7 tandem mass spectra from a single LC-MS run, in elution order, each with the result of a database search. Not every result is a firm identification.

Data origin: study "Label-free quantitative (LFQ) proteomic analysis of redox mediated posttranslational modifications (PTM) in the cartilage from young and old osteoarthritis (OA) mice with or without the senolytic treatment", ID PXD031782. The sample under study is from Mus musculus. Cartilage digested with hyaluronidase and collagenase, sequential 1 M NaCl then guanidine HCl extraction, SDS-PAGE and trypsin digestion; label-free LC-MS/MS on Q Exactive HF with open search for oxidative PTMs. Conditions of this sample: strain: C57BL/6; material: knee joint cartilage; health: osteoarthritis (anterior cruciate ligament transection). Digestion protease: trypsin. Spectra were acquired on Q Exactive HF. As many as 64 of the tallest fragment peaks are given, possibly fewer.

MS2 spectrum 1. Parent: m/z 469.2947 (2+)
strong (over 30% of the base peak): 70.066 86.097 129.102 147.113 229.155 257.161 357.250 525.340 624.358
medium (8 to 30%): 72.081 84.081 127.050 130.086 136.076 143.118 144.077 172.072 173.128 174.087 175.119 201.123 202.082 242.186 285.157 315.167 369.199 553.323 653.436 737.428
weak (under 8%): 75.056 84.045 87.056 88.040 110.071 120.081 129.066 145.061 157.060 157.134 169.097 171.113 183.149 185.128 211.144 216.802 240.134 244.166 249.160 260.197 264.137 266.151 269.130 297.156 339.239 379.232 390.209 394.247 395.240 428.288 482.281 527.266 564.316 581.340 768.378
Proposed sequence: [Carbamidomethyl]-NLKPAPIK
Est. probability: 0.90
Explained intensity: 52%
Bond coverage: 7 of 7
Source protein: Pregnancy zone protein (Pzp, Q61838)
Identified fragments: [(70.07, "imm. P"), (84.08, "imm. K-17"), (86.10, "imm. L/I"), (87.06, "imm. N"), (129.10, "y1-18"), (130.09, "y1-17"), (144.08, "a1"), (147.11, "y1"), (172.07, "b1"), (242.19, "y2-18"), (257.16, "a2"), (260.20, "y2"), (266.15, "int PAP"), (285.16, "b2"), (339.24, "y3-18"), (357.25, "y3"), (379.23, "int PAPI"), (394.25, "int KPAP"), (395.24, "b3-18"), (428.29, "y4"), (525.34, "y5"), (564.32, "b5-17"), (581.34, "b5"), (653.44, "y6")]

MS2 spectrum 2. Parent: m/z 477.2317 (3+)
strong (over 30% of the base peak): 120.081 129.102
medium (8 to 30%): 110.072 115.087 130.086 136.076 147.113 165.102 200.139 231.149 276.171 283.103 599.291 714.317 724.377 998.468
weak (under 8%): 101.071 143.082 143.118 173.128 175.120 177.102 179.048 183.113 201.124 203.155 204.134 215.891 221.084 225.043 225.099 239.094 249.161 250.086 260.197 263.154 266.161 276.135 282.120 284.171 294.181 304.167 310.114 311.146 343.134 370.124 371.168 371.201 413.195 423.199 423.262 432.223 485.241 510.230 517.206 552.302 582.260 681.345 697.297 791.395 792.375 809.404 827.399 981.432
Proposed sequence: [Carbamidomethyl]-VFQGNLDNNSHK
Est. probability: 0.70
Identified fragments: [(101.07, "imm. Q"), (110.07, "imm. H"), (120.08, "imm. F"), (129.10, "a1"), (130.09, "y1-17"), (147.11, "y1"), (177.10, "y3-18^2"), (225.10, "int SH"), (266.16, "y2-18"), (276.14, "int FQ"), (276.17, "a2"), (284.17, "y2"), (304.17, "b2"), (371.20, "y3"), (432.22, "b3"), (485.24, "y4"), (582.26, "y5-17"), (599.29, "y5"), (697.30, "y6-17"), (714.32, "y6"), (827.40, "y7"), (981.43, "y9-17"), (998.47, "y9")]

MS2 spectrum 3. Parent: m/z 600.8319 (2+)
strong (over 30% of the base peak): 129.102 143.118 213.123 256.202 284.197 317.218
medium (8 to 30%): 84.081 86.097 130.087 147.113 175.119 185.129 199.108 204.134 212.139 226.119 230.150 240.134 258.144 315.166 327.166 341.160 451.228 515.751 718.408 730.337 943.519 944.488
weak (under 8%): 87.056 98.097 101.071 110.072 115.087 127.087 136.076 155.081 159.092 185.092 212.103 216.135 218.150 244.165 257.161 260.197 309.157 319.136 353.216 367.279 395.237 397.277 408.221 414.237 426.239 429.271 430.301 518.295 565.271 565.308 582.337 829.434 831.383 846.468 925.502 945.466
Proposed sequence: [Carbamidomethyl]-LSPQTVNSVAK
Est. probability: 0.65
Identified fragments: [(84.08, "imm. K-17"), (86.10, "imm. L/I"), (87.06, "imm. N"), (101.07, "imm. Q"), (129.10, "y1-18"), (130.09, "y1-17"), (143.12, "a1"), (147.11, "y1"), (218.15, "y2"), (230.15, "a2"), (240.13, "b2-18"), (258.14, "b2"), (309.16, "int PQT-18"), (315.17, "int TVN"), (317.22, "y3"), (327.17, "int PQT"), (518.30, "y5"), (718.41, "y7"), (829.43, "y8-17"), (846.47, "y8"), (925.50, "y9-18"), (943.52, "y9")]

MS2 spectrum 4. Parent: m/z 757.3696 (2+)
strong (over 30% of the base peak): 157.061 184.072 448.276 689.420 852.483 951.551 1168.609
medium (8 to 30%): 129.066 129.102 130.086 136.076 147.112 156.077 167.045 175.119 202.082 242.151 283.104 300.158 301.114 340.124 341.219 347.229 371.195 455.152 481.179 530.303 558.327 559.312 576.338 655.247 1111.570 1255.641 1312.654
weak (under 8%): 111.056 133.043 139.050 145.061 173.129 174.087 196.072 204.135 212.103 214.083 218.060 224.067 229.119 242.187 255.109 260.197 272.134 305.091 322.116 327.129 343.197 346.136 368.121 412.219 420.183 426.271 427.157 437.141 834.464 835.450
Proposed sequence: [Carbamidomethyl]-GSGSGC[Carbamidomethyl]VYLQTSLK
Est. probability: 0.65
Identified fragments: [(129.10, "y1-18"), (130.09, "y1-17"), (133.04, "imm. C(cam)"), (136.08, "imm. Y"), (145.06, "int SG"), (147.11, "y1"), (174.09, "a2"), (184.07, "b2-18"), (202.08, "b2"), (218.06, "int GC[Carbamidomethyl]"), (242.15, "int LQ"), (242.19, "y2-18"), (260.20, "y2"), (305.09, "int SGC[Carbamidomethyl]"), (343.20, "int LQT"), (346.14, "b4"), (347.23, "y3"), (448.28, "y4"), (558.33, "y5-18"), (559.31, "y5-17"), (576.34, "y5"), (689.42, "y6"), (834.46, "y7-18"), (835.45, "y7-17"), (852.48, "y7"), (951.55, "y8"), (1168.61, "y10"), (1255.64, "y11"), (1312.65, "y12")]

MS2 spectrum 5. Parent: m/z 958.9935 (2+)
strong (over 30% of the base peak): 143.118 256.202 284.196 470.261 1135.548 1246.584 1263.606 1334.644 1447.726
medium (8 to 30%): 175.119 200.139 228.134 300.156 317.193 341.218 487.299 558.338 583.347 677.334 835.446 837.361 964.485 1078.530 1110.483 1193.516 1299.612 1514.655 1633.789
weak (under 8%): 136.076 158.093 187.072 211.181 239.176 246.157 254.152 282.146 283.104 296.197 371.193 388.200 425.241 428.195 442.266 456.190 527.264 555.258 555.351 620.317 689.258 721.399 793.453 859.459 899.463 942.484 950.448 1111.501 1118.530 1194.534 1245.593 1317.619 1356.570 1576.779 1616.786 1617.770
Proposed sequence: [Carbamidomethyl]-LLGEIAQGNENYAGIAAR
Est. probability: 0.65
Identified fragments: [(136.08, "imm. Y"), (143.12, "a1"), (158.09, "y1-17"), (175.12, "y1"), (187.07, "int GE"), (246.16, "y2"), (256.20, "a2"), (282.15, "int LGE-18"), (284.20, "b2"), (300.16, "int LGE"), (317.19, "y3"), (341.22, "b3"), (371.19, "int GEIA"), (442.27, "a4"), (470.26, "b4"), (487.30, "y5"), (555.35, "a5"), (558.34, "y6"), (583.35, "b5"), (721.40, "y7"), (835.45, "y8"), (964.49, "y9"), (1078.53, "y10"), (1118.53, "y11-17"), (1135.55, "y11"), (1245.59, "y12-18"), (1246.58, "y12-17"), (1263.61, "y12"), (1317.62, "y13-17"), (1334.64, "y13"), (1447.73, "y14"), (1576.78, "y15"), (1633.79, "y16")]

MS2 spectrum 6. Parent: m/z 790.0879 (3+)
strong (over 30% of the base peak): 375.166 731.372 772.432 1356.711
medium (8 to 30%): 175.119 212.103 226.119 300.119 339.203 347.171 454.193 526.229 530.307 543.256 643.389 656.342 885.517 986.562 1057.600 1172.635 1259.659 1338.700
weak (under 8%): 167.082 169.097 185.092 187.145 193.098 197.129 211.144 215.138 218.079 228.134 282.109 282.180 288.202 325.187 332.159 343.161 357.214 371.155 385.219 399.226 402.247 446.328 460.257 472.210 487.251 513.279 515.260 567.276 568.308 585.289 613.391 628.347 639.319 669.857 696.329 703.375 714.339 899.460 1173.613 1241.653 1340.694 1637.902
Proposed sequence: [Carbamidomethyl]-VSLPNYPAIPSDATLEIQNLR
Est. probability: 0.70
Identified fragments: [(167.08, "int PS-18"), (169.10, "int PA"), (175.12, "y1"), (185.09, "int PS"), (187.15, "int TL-28"), (197.13, "int TL-18"), (211.14, "int LP"), (212.10, "int PN"), (215.14, "int TL"), (226.12, "b2-18"), (228.13, "int NL"), (282.11, "int PSD-18"), (282.18, "int PAI"), (288.20, "y2"), (300.12, "int PSD"), (325.19, "int LPN"), (332.16, "int YPA"), (339.20, "b3-18"), (357.21, "b3"), (371.16, "int PSDA"), (375.17, "int PNY"), (385.22, "y3-17"), (402.25, "y3"), (513.28, "y4-17"), (530.31, "y4"), (543.26, "int PNYPA"), (568.31, "b5"), (585.29, "int PSDATL"), (643.39, "y5"), (656.34, "int PNYPAI"), (669.86, "y12-18^2"), (703.38, "a6"), (714.34, "b6-17"), (731.37, "b6"), (772.43, "y6"), (885.52, "y7"), (899.46, "b8"), (986.56, "y8"), (1057.60, "y9"), (1172.64, "y10"), (1241.65, "y11-18"), (1259.66, "y11"), (1338.70, "y12-18"), (1356.71, "y12")]

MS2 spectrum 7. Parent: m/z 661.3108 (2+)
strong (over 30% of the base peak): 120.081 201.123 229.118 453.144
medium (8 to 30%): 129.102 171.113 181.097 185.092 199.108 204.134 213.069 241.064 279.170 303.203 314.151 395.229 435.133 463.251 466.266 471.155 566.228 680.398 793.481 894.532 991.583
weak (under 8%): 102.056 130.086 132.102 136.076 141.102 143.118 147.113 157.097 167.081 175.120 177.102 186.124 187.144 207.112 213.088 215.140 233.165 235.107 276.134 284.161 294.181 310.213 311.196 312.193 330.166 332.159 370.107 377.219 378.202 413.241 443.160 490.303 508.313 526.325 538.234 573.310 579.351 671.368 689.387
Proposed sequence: C[Pyro-carbamidomethyl]PETLFQPSFI
Est. probability: 0.75
Identified fragments: [(102.06, "imm. E"), (120.08, "imm. F"), (132.10, "y1"), (213.07, "a2"), (241.06, "b2"), (279.17, "y2"), (314.15, "int PSF-18"), (332.16, "int PSF"), (370.11, "b3"), (443.16, "a4"), (453.14, "b4-18"), (463.25, "y4"), (471.16, "b4"), (566.23, "b5-18")]